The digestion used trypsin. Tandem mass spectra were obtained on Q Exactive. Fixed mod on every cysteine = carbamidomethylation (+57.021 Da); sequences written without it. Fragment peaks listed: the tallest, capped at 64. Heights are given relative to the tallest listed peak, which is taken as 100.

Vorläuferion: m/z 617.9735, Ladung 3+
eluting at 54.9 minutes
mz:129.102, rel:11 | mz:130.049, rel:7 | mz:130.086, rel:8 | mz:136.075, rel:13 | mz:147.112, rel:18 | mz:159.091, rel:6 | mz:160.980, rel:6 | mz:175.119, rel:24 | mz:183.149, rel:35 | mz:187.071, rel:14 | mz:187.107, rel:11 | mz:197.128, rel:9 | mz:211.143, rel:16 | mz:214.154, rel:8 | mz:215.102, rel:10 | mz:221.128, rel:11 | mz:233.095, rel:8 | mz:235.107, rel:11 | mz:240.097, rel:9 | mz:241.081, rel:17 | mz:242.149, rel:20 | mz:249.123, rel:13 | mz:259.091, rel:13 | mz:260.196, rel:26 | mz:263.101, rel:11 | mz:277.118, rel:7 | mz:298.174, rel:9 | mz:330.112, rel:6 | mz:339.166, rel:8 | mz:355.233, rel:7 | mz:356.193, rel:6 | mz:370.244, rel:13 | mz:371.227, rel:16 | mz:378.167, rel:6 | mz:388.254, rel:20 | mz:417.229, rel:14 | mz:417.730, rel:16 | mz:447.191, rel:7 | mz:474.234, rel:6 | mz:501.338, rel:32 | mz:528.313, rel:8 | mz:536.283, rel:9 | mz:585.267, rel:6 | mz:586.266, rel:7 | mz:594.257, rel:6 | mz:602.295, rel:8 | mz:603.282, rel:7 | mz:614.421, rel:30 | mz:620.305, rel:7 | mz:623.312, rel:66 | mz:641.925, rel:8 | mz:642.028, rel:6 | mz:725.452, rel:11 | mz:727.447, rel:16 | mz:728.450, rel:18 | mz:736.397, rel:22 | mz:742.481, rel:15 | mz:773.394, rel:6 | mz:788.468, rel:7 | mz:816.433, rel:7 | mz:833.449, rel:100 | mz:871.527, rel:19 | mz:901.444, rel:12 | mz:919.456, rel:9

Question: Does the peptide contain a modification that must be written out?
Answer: None to report.

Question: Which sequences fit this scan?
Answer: VDMTFEEEEQLLQLK (prob. 0.99)

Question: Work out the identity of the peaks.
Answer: 129.10: y1-H2O, 130.09: y1-NH3, 147.11: y1, 187.11: a2, 215.10: b2, 260.20: y2, 355.23: QLL internal, 370.24: y3-H2O, 371.23: y3-NH3, 378.17: TFE internal, 388.25: y3, 447.19: b4, 501.34: y4, 594.26: b5, 614.42: y5, 725.45: y6-NH3, 742.48: y6, 871.53: y7
Probably mixed in: QLNYTIGEVPISFVDR (3+, m/z 617.66): 175.12: y1, 242.15: b2, 356.19: b3, 536.28: y4, 620.31: b5, 623.31: y5, 736.40: y6, 833.45: y7